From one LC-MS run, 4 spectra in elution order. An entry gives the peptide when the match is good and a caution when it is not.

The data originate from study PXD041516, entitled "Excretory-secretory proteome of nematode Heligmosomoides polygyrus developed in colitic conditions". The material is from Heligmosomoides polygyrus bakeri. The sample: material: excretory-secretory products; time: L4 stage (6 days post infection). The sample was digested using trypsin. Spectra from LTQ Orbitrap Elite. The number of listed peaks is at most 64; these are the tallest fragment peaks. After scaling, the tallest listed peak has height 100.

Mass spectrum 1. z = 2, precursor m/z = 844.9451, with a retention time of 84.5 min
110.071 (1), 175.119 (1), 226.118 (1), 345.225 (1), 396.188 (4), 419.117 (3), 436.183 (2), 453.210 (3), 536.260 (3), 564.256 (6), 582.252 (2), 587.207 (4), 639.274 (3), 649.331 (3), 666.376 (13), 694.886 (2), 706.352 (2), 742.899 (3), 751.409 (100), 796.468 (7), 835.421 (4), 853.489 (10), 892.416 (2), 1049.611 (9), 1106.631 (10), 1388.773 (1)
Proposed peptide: unknown

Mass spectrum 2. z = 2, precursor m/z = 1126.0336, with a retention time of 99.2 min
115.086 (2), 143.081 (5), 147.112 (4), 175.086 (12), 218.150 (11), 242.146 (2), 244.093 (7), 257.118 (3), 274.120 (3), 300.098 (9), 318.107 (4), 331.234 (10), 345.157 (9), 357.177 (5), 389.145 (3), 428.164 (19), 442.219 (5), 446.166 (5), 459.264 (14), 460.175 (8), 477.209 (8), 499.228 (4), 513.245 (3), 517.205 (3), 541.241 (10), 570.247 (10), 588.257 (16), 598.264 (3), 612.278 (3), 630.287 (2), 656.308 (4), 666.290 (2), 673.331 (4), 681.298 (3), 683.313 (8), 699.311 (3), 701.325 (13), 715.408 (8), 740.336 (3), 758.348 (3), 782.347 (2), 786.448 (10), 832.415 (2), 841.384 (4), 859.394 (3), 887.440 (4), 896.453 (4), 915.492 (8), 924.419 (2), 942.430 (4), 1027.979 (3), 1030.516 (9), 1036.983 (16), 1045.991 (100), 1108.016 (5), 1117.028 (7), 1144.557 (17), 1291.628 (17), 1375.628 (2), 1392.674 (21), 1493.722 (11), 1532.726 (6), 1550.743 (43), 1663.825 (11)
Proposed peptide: unidentified

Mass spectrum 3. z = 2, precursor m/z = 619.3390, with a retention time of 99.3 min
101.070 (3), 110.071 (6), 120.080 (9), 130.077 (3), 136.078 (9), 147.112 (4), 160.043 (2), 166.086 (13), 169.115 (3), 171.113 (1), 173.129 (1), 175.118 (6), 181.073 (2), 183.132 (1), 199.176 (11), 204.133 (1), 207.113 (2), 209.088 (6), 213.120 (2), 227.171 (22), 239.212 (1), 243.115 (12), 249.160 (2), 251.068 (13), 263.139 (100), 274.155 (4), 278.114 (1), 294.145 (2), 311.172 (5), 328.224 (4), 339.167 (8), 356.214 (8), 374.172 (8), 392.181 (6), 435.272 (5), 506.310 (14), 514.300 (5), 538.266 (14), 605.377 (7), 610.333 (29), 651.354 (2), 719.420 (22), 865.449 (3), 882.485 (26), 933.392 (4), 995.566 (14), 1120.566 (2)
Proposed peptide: QNLYNVAFIR
Estimated probability: 0.99
Modified residues: none
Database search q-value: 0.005
Protein's organism: Heligmosomoides polygyrus
What each peak is: 175.118 = y1; 435.272 = y3; 506.310 = y4; 605.377 = y5; 719.420 = y6; 882.485 = y7; 995.566 = y8; 865.449 = y7-NH3; 339.167 = b3-NH3; 101.070 = a1; 610.333 = p-H2O^2; 120.080 = immonium F; 136.078 = immonium Y

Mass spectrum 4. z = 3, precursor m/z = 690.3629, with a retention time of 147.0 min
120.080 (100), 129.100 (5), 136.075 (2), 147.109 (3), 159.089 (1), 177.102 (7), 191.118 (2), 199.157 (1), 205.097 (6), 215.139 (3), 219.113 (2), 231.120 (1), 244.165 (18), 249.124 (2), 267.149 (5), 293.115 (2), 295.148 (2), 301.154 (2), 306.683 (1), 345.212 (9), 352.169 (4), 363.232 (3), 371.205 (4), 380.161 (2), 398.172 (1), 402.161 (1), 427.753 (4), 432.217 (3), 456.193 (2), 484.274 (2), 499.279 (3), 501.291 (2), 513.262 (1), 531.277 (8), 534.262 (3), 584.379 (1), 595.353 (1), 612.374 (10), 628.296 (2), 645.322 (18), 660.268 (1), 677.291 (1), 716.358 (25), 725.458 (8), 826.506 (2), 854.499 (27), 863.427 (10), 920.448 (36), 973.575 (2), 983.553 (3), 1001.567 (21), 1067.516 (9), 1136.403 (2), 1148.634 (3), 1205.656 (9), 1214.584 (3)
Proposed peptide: no peptide assigned